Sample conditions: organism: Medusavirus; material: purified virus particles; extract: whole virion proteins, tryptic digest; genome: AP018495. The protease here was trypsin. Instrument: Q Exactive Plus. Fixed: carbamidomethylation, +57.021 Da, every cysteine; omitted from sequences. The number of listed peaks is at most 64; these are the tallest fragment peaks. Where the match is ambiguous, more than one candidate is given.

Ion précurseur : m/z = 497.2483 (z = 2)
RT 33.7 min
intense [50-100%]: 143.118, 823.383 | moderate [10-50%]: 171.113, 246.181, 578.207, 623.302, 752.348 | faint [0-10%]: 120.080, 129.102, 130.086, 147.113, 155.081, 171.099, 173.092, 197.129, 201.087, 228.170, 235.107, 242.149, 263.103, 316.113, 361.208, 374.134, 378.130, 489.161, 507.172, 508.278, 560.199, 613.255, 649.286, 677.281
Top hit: AVAEDFDVK (confident)
Molecular formula: C44H68N10O16
Calculated mass: 992.4815 Da
Share of listed intensity explained: 93%
Cleavages seen: 7 of 8
Neutral mass: 992.482 Da
Stretches of unproven order: A1-V2
Fragment assignments:
120.08 immonium F
129.10 y1-H2O
130.09 y1-NH3
143.12 a2
147.11 y1
171.11 b2
173.09 internal AE-CO
201.09 internal AE
228.17 y2-H2O
235.11 internal DF-CO
242.15 b3
246.18 y2
263.10 internal DF
316.11 internal AED
361.21 y3
378.13 internal DFD
507.17 internal EDFD
508.28 y4
623.30 y5
752.35 y6
823.38 y7